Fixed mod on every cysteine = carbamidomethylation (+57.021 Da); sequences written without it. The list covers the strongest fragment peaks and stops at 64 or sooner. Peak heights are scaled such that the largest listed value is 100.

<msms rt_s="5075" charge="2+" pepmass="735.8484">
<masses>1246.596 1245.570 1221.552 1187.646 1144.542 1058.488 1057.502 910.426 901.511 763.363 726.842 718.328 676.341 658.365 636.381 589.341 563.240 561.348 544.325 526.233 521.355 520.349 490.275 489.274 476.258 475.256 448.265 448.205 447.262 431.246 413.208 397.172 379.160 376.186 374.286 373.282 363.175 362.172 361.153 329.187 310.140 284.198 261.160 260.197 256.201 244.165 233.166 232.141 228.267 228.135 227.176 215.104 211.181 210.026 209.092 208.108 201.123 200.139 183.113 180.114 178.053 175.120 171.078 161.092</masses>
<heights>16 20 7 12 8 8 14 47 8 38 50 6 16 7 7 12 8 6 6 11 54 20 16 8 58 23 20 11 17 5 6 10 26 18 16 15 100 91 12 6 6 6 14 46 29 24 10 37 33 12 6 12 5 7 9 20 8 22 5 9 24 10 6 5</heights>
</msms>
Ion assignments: 175.120 y1 | 208.108 b2-18 | 209.092 b2-17 | 232.141 y2 | 310.140 b3-17 | 397.172 b4-17 | 563.240 y5 | 726.842 precursor-18^2 | 763.363 y7 | 910.426 y8 | 1057.502 y9 | 1144.542 y10 | 1221.552 b11-18 | 1245.570 y11
Sequence: QPTSFFSLDTDGR
Match probability: 0.99
Formula: C64H95N17O23; Calculated monoisotopic mass: 1469.6787 Da; Precursor error: +2.4 ppm; Share of listed intensity explained: 24%; Peptide ends: one end was not made by the enzyme

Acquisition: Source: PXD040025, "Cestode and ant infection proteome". Organism(s): Temnothorax nylanderi. The digesting enzyme was trypsin. Note that the data were acquired on Q Exactive HF with HCD fragmentation.